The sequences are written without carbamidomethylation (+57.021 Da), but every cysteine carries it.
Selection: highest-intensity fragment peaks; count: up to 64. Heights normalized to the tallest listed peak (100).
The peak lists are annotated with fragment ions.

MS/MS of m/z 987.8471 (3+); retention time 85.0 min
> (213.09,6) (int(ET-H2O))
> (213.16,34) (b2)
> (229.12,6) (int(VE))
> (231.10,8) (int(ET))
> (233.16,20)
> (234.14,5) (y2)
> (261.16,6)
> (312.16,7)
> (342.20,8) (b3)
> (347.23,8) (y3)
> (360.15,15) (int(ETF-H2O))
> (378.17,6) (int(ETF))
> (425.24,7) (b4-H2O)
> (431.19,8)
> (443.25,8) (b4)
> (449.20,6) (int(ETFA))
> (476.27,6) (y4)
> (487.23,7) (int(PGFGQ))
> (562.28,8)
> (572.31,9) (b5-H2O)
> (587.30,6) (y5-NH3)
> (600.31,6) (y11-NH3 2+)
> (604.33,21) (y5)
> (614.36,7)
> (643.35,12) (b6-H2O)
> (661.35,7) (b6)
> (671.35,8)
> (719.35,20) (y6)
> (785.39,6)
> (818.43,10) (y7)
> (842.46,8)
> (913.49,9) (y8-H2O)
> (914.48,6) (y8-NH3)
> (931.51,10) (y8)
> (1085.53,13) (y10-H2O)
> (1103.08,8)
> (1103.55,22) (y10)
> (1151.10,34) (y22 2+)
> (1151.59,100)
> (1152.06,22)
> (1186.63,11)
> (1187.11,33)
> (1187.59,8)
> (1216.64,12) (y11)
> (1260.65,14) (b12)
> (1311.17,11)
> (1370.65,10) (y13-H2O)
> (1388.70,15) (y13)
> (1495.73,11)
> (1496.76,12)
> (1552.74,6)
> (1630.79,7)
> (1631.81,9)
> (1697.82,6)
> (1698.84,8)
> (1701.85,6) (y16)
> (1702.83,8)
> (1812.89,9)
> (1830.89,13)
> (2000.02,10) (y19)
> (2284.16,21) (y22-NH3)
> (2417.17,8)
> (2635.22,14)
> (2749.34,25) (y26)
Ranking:
  LVETFAPGFGQLANKGDLGDIVDQELSK [0.99]
Modifications: none | Chemical formula: C132H209N33O44 | Monoisotopic mass: 2960.5131 Da | Precursor error: +2.1 ppm | Intensity explained: 53% | Protein: Cytoskeleton assembly control protein SLA2 (SMACR_05400, A0A8S8ZMF4) | Neutral mass: 2960.519 Da | Stretches of unproven order: L1-V2, F5-A6, P7-F9, G10-L12, A13-K15, G16-D17, G19-D20, S27-K28

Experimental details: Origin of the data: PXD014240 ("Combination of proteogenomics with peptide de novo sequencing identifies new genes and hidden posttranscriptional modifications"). The sample under study is from Sordaria macrospora. Conditions of this sample: strain: R19027 (wild type); genotype: wild type; genome: PRJNA391581; material: mycelium; time: 7 days; medium: BMM liquid medium; method: trypsin digestion, pH 8. Protease: trypsin.